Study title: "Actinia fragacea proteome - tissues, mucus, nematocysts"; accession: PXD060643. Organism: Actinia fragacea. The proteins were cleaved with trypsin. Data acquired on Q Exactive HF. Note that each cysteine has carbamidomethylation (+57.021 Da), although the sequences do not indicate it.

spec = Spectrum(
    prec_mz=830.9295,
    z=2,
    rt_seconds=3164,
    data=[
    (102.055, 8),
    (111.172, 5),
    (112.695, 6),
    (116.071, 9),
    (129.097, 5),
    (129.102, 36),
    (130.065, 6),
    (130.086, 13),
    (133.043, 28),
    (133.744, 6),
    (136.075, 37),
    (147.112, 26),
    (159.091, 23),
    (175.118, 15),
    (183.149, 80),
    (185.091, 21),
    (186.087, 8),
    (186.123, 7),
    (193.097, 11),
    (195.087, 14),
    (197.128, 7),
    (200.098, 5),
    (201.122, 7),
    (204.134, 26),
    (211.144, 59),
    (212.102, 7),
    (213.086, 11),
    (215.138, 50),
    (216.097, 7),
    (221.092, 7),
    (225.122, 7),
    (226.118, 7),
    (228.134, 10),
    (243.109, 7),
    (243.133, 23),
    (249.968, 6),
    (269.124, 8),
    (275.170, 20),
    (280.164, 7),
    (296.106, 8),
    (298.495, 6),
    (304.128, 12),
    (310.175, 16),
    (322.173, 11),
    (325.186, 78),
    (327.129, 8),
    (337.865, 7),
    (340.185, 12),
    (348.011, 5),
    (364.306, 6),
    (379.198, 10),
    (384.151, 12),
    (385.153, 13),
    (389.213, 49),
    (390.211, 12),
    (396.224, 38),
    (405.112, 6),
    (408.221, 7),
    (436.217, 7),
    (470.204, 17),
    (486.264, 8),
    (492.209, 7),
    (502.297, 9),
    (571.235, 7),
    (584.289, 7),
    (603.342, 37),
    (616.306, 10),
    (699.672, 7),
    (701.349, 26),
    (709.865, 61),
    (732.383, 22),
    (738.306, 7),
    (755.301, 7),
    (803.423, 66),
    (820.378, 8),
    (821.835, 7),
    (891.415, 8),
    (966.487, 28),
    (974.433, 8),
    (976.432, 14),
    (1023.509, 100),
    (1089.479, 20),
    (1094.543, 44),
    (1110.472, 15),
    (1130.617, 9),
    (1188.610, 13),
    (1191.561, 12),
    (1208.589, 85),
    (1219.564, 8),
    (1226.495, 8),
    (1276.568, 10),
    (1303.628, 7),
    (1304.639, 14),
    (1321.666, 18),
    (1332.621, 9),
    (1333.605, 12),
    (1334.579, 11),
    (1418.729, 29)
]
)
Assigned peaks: y10 at 1023.509 | y12 at 1208.589 | internal LP-CO at 183.149 | internal PLN at 325.186 | y8 at 803.423 | y14^2 at 709.865 | internal LP at 211.144 | a2 at 215.138 | y4 at 389.213 | y11 at 1094.543 | internal PLNA at 396.224 | y6 at 603.342 | Imm-Y at 136.075 | y1-H2O at 129.102 | y14 at 1418.729 | y9 at 966.487 | y2 at 204.134 | y14-NH3^2 at 701.349 | y1 at 147.112 | b2 at 243.133 | y7 at 732.383 | y3 at 275.170 | y13 at 1321.666 | y13-NH3 at 1304.639 | y1-NH3 at 130.086 | y12-NH3 at 1191.561 | b3 at 340.185 | b3-H2O at 322.173 | internal GY-CO at 193.097 | internal PLNAGY at 616.306 | internal LN at 228.134 | y5 at 502.297 | internal NA at 186.087 | a1 at 102.055 | internal GY at 221.092 | internal NAG at 243.109 | b2-H2O at 225.122 | y2-H2O at 186.123
Putative peptide: ELPLNAGYAETINAGK (99%)
Modifications: none | Mass error: -1.4 ppm | Backbone bonds with an ion: 14 of 15 | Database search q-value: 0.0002 | Protein match: Protein phosphatase 1H-like (LOC116299714, A0A6P8IAR1) | Protein positions: 77-92 | Observed mass: 1659.844 Da | Residues the ladder does not order: E1-L2